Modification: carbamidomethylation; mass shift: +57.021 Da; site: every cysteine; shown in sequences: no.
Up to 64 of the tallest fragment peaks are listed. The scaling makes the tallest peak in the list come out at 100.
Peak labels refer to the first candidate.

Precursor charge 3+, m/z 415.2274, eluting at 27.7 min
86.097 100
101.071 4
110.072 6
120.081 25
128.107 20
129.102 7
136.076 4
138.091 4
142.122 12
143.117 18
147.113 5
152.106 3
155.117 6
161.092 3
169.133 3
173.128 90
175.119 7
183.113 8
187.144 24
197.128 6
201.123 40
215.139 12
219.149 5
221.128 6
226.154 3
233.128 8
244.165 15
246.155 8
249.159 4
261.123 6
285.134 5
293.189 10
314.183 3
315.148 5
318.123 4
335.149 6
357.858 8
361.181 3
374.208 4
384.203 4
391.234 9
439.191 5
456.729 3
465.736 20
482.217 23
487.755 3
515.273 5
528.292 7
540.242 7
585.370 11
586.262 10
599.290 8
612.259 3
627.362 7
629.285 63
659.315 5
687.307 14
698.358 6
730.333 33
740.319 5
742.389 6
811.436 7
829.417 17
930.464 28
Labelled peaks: 147.11 [y1], 244.17 [y2], 391.23 [y3], 528.29 [y4], 627.36 [y5], 314.18 [y5++], 742.39 [y6], 829.42 [y7], 930.46 [y8], 465.74 [y8++], 515.27 [y9++], 215.14 [b2], 129.10 [y1-H2O], 226.15 [y2-H2O], 374.21 [y3-NH3], 456.73 [y8-H2O++], 197.13 [b2-H2O], 187.14 [a2], 384.20 [VHF internal], 439.19 [SDVH internal], 86.10 [immonium L/I], 110.07 [immonium H], 120.08 [immonium F]
Best match: ITVTSDVHFPK
Conf.: 0.99
Modifications: none | Monoisotopic mass: 1242.6608 Da | Mass error: -0.4 ppm | Backbone bonds with an ion: 9 of 10 | Source protein: Large ribosomal subunit protein eL22 (NEZAVI_LOCUS12774, A0A9P0HMW5) | Protein positions: 237-247 | Organism: Nezara viridula | Measured neutral mass: 1242.660 Da | Order not shown by the fragments: I1-T2
Probably co-isolated: GIPYLVTHDAR [z=3] - 175.12 [y1], 246.16 [y2], 361.18 [y3], 599.29 [y5], 698.36 [y6], 811.44 [y7]

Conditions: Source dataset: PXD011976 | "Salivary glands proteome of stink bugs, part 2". The sample was prepared from Nezara viridula. Sample conditions: material: salivary glands; sex and stage: mature female; extract: soluble protein extract, trypsin digest. The protease here was trypsin. For these measurements the instrument was Q Exactive Plus.